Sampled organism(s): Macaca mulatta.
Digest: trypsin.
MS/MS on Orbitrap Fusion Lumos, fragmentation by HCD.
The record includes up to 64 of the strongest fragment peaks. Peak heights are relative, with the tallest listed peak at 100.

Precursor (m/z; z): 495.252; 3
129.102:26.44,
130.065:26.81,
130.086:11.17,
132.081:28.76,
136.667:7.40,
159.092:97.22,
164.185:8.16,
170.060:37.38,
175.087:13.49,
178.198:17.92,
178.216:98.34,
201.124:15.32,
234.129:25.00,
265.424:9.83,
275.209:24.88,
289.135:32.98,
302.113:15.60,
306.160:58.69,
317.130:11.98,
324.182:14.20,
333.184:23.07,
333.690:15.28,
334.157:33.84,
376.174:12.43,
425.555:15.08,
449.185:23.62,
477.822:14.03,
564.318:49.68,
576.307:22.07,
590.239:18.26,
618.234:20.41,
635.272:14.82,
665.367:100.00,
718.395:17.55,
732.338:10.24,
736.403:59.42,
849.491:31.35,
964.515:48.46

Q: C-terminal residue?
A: K, that is, lysine.

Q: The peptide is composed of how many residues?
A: Its length is 12 residues.

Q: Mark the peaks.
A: 275.209 y2+ +KK, 564.318 y5+ +GTM, 665.367 y6+ +T, 333.184 y6++, 736.403 y7+ +A, 849.491 y8+ +L, 964.515 y9+ +D, 334.157 b2+ +WF, 635.272 b4+ +WD, 129.102 y1-H2O+, 130.086 y1-NH3+, 324.182 y6-H2O++, 718.395 y7-H2O+, 306.160 a2+, 302.113 internal WD, 449.185 internal FWD, 159.092 Imm-W

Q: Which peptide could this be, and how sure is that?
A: WFWDLATGTMKK [0.99]

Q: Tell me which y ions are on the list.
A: y2, y5, y6, y7, y8 and y9.

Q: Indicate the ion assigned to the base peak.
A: m/z 665.367 represents y6+, namely the last 6 residues (TGTMKK), charge 1+.

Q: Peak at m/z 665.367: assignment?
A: Assignment for m/z 665.367: y6+, i.e. the last 6 residues (TGTMKK), charge 1+.

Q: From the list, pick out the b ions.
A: b2 and b4.